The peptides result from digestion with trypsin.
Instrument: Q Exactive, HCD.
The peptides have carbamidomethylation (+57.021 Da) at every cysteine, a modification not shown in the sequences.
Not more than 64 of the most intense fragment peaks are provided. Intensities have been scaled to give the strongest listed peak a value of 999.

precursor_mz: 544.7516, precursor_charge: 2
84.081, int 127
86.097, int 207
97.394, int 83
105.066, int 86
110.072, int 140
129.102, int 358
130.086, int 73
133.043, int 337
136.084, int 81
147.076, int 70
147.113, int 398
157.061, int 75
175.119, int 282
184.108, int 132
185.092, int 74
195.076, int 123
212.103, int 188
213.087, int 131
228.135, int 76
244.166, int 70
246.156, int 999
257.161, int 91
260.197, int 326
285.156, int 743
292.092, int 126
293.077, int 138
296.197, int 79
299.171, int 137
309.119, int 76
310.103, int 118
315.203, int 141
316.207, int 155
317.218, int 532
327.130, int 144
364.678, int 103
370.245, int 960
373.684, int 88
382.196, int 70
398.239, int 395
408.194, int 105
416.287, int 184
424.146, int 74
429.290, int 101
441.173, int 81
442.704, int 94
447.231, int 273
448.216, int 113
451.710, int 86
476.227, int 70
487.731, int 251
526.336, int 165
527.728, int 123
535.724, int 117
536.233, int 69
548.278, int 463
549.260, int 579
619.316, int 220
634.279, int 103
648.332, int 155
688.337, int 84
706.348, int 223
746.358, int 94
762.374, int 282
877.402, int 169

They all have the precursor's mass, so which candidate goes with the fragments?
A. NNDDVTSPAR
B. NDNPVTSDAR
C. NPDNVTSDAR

Candidate C, NPDNVTSDAR. The b and y ion matches total 3 for A, 7 for B and 11 for C.

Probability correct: 99%
Ions assigned:
175.119  y(1) +R
246.156  y(2) +A
448.216  y(4) +SD
549.260  y(5) +T
648.332  y(6) +V
762.374  y(7) +N
877.402  y(8) +D
487.731  y(9)++ +P
212.103  b(2) +NP
327.130  b(3) +D
441.173  b(4) +N
195.076  b(2)-NH3
309.119  b(3)-H2O
310.103  b(3)-NH3
424.146  b(4)-NH3
184.108  a(2)
536.233  precursor-NH3++